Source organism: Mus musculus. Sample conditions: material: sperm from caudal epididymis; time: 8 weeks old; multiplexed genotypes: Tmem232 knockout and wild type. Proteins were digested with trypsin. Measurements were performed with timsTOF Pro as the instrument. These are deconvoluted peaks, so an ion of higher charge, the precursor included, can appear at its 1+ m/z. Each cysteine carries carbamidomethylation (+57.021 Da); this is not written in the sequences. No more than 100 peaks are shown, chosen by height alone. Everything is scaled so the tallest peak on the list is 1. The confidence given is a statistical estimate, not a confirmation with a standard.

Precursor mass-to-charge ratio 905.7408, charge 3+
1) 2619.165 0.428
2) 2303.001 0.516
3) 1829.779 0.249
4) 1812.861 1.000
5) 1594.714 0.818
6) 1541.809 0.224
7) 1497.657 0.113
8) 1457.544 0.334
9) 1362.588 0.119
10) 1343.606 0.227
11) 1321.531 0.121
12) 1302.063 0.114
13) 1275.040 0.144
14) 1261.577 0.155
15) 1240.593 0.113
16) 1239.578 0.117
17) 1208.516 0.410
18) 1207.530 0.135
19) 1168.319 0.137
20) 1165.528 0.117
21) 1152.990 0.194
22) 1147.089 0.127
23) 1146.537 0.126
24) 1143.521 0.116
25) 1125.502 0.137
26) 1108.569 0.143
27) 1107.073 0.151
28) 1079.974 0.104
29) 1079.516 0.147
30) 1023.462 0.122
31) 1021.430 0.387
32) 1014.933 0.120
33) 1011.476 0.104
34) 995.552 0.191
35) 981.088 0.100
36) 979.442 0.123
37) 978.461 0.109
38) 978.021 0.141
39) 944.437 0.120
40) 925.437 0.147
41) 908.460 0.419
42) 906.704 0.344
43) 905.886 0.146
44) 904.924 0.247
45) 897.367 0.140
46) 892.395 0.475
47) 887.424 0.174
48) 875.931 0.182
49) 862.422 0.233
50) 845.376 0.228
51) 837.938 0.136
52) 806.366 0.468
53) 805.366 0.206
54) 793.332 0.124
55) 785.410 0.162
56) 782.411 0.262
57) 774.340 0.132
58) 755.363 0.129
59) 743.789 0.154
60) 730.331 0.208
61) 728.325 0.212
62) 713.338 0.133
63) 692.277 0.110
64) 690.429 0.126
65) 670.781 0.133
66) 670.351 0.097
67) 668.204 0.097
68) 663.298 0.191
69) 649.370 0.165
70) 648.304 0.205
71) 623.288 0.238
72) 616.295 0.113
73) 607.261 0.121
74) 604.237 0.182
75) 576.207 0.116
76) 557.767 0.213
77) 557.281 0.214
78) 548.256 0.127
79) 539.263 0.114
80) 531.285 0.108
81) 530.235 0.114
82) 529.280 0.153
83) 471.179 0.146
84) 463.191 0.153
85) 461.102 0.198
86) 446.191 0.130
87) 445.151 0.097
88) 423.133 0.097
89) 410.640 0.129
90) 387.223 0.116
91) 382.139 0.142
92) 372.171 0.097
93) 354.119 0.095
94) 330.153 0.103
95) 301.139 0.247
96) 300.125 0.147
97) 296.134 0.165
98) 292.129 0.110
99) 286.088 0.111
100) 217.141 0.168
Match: PAMIGSLTDGSTETFWESGDEDKNK (prob. 90%)
Modified residues: none; Theoretical neutral mass: 2714.2018 Da; Share of listed intensity explained: 20%; Source protein: E3 ubiquitin-protein ligase MYCBP2 (Mycbp2, Q7TPH6); Taxon: Mus musculus
Peak assignments: y21 2303.001, y8 892.395, y9 1021.430, y16 1829.779, b14-H2O 1343.606, b6 557.281, y12^2 728.325, y6-H2O 730.331, y7 805.366, a6 529.280, b10-H2O 925.437, y10 1207.530, y18-NH3^2 1014.933, b6-H2O 539.263, y5-NH3 616.295, y19^2 1079.974, b7 670.351